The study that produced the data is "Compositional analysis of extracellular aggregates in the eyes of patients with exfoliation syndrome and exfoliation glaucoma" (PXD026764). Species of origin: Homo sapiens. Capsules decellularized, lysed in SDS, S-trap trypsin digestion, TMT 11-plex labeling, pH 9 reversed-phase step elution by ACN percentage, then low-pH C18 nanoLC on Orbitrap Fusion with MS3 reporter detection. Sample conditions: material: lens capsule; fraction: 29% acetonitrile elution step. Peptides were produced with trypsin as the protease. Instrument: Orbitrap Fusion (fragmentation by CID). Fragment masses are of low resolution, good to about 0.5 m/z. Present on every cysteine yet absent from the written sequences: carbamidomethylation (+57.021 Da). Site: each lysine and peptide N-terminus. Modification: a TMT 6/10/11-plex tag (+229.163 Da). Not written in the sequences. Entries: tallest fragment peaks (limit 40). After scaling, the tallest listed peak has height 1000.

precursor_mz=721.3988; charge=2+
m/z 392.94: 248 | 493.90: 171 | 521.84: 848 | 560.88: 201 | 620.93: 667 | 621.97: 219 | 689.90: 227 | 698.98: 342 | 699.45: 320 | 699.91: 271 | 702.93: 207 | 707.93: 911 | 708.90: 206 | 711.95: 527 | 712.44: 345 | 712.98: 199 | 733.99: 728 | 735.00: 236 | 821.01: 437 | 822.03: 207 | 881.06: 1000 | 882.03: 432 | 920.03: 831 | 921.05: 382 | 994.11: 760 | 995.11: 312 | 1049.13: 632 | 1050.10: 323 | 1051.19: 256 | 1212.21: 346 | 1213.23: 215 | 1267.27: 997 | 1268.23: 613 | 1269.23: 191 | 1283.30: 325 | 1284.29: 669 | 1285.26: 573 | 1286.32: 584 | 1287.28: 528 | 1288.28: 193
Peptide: YEVLFLGTDR
Reliability: 99%
Also possible: -
PTMs: only the fixed ones | Bonds covered: 7 of 9 | From protein: Semaphorin-3F (SEMA3F, Q13275) | Location: 478-487 | Taxon: Homo sapiens
Assignments:
881.06,b5
1267.27,b9
707.93,y6
521.84,b2
920.03,y8
994.11,b6
733.99,b4
620.93,b3
1049.13,y9
1268.23,b9 13C
711.95,precursor-H2O++
821.01,y7
882.03,b5 13C
921.05,y8 13C
1050.10,y9 13C
995.11,b6 13C
392.94,b1
735.00,b4 13C
689.90,y6-H2O
621.97,b3 13C
822.03,y7 13C
708.90,y6 13C
560.88,y5
493.90,a2